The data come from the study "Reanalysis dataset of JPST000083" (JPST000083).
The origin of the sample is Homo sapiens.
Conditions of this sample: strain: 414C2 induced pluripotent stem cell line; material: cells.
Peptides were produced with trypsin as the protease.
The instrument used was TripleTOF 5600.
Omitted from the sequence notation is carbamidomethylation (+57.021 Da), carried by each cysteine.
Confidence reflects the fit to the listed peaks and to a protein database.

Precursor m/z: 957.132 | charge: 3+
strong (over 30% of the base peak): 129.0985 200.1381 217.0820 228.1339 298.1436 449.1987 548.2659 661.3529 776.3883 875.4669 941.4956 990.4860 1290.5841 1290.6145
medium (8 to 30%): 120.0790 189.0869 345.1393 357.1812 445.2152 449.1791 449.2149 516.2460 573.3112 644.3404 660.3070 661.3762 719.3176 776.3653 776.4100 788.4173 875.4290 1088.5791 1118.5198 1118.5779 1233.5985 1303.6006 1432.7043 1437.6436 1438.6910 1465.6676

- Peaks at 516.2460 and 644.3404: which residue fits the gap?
  The gap is 128.0944, which matches lysine (K), residue mass 128.0950.

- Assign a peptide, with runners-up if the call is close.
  {"SELWKPEAFSQEFGDQDVDLVNCR": "90%"}

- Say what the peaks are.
  m/z 120.08: imm. F
m/z 189.09: a2
m/z 217.08: b2
m/z 345.14: internal SQE
m/z 449.20: y3
m/z 516.25: b4
m/z 548.27: y4
m/z 644.34: b5
m/z 661.35: y5
m/z 719.32: y12^2
m/z 776.37: y6
m/z 875.43: y7
m/z 990.49: y8
m/z 1118.52: y9
m/z 1290.58: y11
m/z 1437.64: y12